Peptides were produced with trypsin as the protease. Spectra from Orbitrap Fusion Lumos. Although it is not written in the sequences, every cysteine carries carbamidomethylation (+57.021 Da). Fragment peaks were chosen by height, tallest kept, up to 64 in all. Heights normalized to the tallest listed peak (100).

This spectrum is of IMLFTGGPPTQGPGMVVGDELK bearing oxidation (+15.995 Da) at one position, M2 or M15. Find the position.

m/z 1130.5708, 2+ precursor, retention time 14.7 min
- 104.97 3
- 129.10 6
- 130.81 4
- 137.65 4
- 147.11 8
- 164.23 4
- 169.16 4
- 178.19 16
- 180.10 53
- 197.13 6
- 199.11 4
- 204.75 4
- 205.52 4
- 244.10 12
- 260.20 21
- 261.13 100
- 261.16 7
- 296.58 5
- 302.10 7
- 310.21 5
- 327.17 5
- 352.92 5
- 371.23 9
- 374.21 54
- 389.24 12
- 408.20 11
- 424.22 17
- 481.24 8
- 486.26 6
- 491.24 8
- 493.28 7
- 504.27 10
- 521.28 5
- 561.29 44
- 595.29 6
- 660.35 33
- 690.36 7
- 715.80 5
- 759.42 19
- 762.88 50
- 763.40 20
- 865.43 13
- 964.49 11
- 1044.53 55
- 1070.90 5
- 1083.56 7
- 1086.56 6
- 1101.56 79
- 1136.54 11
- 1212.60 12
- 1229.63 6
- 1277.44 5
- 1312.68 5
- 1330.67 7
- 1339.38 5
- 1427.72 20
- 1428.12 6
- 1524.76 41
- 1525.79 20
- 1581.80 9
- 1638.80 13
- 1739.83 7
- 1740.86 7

On the basis of b2 at 261.13, y10 at 1044.53 and y11 at 1101.56, the site that fits is M2, not M15. The modification is located at M2, i.e. IM[Oxidation]LFTGGPPTQGPGMVVGDELK.

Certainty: 0.99
Fragment ions: y1-H2O at 129.10, y1 at 147.11, b2-CH4SO at 197.13, internal PT at 199.11, y2 at 260.20, b2 at 261.13, internal LF at 261.16, internal GDE at 302.10, b3-CH4SO at 310.21, internal PTQ at 327.17, y3-H2O at 371.23, b3 at 374.21, y3 at 389.24, internal M[Oxidation]LF at 408.20, internal PPTQ at 424.22, internal PPTQG at 481.24, y4-H2O at 486.26, a4 at 493.28, y4 at 504.27, b4 at 521.28, y5 at 561.29, y6 at 660.35, y7 at 759.42, y15^2+ at 762.88, y10 at 1044.53, y11-H2O at 1083.56, y11 at 1101.56, y12-NH3 at 1212.60, y12 at 1229.63, y13 at 1330.67, y14 at 1427.72, y15 at 1524.76, y16 at 1581.80, y17 at 1638.80, y18 at 1739.83